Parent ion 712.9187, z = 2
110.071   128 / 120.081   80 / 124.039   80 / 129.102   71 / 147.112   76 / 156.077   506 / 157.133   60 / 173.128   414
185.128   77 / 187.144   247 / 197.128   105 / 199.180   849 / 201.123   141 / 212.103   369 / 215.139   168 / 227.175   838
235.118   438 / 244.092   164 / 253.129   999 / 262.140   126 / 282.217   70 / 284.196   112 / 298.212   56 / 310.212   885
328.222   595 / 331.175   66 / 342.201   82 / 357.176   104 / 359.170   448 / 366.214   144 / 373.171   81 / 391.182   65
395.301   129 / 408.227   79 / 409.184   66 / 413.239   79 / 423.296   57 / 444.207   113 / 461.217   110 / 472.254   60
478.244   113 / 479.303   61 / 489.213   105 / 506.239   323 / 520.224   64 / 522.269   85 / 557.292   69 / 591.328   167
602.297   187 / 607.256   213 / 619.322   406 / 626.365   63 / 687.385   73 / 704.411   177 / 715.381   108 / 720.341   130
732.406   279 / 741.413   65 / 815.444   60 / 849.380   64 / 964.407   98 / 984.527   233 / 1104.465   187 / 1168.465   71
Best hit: LLTLPNFFLLPH [confident]
Mods: none | Formula: C72H109N15O15 | Precursor error: +0.1 ppm | Explained intensity: 66% | Observed mass: 1423.823 Da | Cleavage: one end was not made by the enzyme
Fragment assignments:
  253.129 y2
  310.212 b3-H2O
  199.180 a2
  227.175 b2
  328.222 b3
  156.077 y1
  359.170 internal-PNF
  235.118 y2-H2O
  619.322 internal-PNFFL
  212.103 internal-PN
  506.239 internal-PNFF
  732.406 internal-PNFFLL
  187.144 internal-LT-CO
  984.527 y8
  215.139 internal-LT
  366.214 y3
  110.071 Imm-H
  197.128 internal-LT-H2O
  522.269 internal-NFFL
  120.081 Imm-F
  408.227 internal-FFL
  409.184 internal-NFF
  626.365 y5
  472.254 internal-LPNF
  423.296 b4-H2O

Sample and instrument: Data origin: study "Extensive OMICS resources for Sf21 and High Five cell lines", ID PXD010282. Species in the dataset: Spodoptera frugiperda and Trichoplusia ni. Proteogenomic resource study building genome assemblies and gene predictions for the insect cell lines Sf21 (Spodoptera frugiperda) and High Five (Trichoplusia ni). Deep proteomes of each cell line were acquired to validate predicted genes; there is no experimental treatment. Sample conditions: strain: Sf21; material: cells; extract: tryptic peptides, high pH reversed-phase prefractionated; method: MaxQuant Andromeda peak list, HCD FTMS. Cleaved with trypsin. The peak lists were processed by MaxQuant, which moves fragments of known charge to their 1+ m/z.